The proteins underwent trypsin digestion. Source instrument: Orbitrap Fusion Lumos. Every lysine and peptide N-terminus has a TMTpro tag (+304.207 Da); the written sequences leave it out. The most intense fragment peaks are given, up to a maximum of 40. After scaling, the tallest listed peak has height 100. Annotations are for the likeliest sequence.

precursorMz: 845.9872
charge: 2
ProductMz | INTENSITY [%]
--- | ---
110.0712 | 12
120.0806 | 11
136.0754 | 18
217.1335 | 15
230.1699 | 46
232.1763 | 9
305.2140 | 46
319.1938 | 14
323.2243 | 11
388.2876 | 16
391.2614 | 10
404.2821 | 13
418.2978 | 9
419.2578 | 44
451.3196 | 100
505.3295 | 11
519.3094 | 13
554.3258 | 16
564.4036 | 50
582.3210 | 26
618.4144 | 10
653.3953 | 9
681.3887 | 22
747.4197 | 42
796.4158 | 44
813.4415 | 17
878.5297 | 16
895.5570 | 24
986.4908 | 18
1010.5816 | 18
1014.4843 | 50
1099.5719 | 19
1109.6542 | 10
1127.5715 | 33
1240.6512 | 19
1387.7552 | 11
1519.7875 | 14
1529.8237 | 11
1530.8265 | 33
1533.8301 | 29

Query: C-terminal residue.
Lysine (K).

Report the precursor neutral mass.
1689.960 Da, obtained as 2 × (m/z − 1.00728).

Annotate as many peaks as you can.
451.3196 → y(1) +K
564.4036 → y(2) +L
895.5570 → y(4) +W[+31.9898]I
1010.5816 → y(5) +D
1109.6542 → y(6) +V
419.2578 → b(1) +N
582.3210 → b(2) +Y
681.3887 → b(3) +V
796.4158 → b(4) +D
1014.4843 → b(5) +W[+31.9898]
1127.5715 → b(6) +I
1240.6512 → b(7) +L
878.5297 → y(4)-NH3
391.2614 → a(1)
554.3258 → a(2)
653.3953 → a(3)
986.4908 → a(5)
1099.5719 → a(6)
136.0754 → immonium Y
305.2140 → whole tag

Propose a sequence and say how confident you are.
NYVDW[+31.9898]ILK
Reliability: 90%

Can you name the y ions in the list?
y1, y2, y4, y5 and y6.

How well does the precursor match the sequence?
The mass error is +0.7 ppm, as the calculated m/z is 845.9866.

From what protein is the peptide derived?
Complement C1s-1 subcomponent (C1s2, Q8CFG8), residues 670 to 677; the same sequence is also encoded elsewhere (other genes: 1).